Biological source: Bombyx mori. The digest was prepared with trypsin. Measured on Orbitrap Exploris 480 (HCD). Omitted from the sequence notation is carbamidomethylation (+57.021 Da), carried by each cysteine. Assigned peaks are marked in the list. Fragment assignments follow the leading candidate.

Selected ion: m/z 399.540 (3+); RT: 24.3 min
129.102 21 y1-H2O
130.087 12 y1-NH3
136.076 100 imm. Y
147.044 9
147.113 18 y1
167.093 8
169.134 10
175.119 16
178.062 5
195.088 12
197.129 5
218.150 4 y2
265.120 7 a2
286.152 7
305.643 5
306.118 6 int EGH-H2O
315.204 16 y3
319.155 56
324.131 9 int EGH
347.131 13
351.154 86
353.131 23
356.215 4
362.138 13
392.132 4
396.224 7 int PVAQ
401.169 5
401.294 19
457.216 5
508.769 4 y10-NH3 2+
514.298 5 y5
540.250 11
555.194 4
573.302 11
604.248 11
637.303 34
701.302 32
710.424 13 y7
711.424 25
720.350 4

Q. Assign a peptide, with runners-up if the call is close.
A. YEGHPVAQPAK (confidence 99%)

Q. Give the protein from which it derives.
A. Putative cuticle protein (BmorCPR76, C0H6R8), residues 95 to 105 (shared; other genes: 2).